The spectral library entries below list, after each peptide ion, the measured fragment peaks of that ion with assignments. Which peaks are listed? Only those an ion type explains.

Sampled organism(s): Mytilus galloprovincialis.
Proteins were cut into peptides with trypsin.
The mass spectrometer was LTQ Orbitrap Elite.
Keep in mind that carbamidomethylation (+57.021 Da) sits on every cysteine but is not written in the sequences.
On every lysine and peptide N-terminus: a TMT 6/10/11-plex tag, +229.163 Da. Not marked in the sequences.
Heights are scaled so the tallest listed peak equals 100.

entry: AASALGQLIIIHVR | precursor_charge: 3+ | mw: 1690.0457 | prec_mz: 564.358
# mass  int %  Annotation
101.07  7  immonium Q
110.07  31  immonium H
158.09  5  y1-NH3
175.12  24  y1
186.09  12  internal GQ
199.18  9  internal LI-CO
209.14  7  internal HV-CO
223.16  4  internal IH-CO
227.18  8  internal LI
230.17  20  tag ion
237.14  11  internal HV
251.15  11  internal IH
257.16  5  y2-NH3
273.22  3  a1
274.19  8  y2
299.17  6  internal LGQ
301.21  9  b1
340.26  3  internal LII
344.25  3  a2
364.24  13  internal IIH
372.25  13  b2
394.22  21  y3-NH3
411.25  19  y3
431.28  5  a3
441.27  7  b3-H2O
459.28  42  b3
477.32  7  internal IIIH
502.32  24  a4
507.31  5  y4-NH3
512.31  10  b4-H2O
524.33  27  y4
530.32  100  b4
615.41  8  a5
620.39  4  y5-NH3
637.42  51  y5
643.40  40  b5
700.42  35  b6
733.48  3  y6-NH3
750.50  40  y6
800.49  16  a7
828.48  34  b7
863.59  18  y7
941.57  5  b8
1031.64  5  y9-NH3
1048.67  6  y9
Confidence: 99%

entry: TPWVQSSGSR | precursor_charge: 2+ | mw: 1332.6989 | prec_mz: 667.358
# mass  int %  Annotation
158.09  12  y1-NH3
175.12  22  y1
230.17  100  tag ion
245.13  7  y2-NH3
262.15  6  y2
302.15  8  y3-NH3
303.22  50  a1
315.17  5  internal VQS
319.17  9  y3
331.22  38  b1
383.21  15  internal PWV
389.18  5  y4-NH3
406.21  6  y4
476.21  6  y5-NH3
493.23  10  y5
511.27  12  internal PWVQ
586.36  13  a3
604.27  8  y6-NH3
614.35  22  b3
621.30  20  y6
685.42  7  a4
713.42  21  b4
720.37  31  y7
906.44  23  y8
985.49  9  y9-H2O
986.47  7  y9-NH3
1003.50  87  y9
Confidence: 99%

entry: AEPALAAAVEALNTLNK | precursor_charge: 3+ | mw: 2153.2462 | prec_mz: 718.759
# mass  int %  Annotation
230.17  83  tag ion
376.28  61  y1
402.26  21  a2
430.25  34  b2
490.32  66  y2
598.34  100  b4
711.43  95  b5
782.46  51  b6
818.49  38  y5
853.50  24  b7
924.53  47  b8
Confidence: 99%